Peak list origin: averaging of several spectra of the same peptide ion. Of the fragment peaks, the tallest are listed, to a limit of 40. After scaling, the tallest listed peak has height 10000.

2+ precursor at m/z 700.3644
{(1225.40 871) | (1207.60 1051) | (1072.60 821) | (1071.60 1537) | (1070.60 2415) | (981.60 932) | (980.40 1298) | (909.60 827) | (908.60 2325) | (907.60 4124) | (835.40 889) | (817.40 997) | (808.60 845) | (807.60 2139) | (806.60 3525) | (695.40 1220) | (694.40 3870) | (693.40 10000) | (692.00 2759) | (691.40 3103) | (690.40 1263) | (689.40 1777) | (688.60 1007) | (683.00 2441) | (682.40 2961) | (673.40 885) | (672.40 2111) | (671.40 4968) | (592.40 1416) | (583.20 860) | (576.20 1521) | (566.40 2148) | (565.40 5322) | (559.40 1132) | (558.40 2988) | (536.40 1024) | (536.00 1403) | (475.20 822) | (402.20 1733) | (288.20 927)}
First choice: ESIYTIQYNIR
P(correct): 99%
Elemental formula: C63H98N16O20 | Backbone bonds with an ion: 8 of 10 | Residues whose order the peaks leave open: E1-S2, I10-R11
Peak annotations:
m/z 693.40: y5
m/z 565.40: y4
m/z 907.60: y7
m/z 694.40: y5 iso1
m/z 806.60: y6
m/z 691.40: prec-H2O++
m/z 1070.60: y8
m/z 908.60: y7 iso1
m/z 566.40: y4 iso1
m/z 807.60: y6 iso1
m/z 689.40: b6-H2O
m/z 402.20: y3
m/z 1071.60: y8 iso1
m/z 592.40: y9++
m/z 536.00: y8++
m/z 1207.60: b10-H2O
m/z 817.40: b7-H2O
m/z 288.20: y2
m/z 835.40: b7
m/z 475.20: b4-H2O

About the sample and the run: This sample is of Danio rerio origin. Dissociation method: CID. Fragment m/z values are accurate only to about 0.5.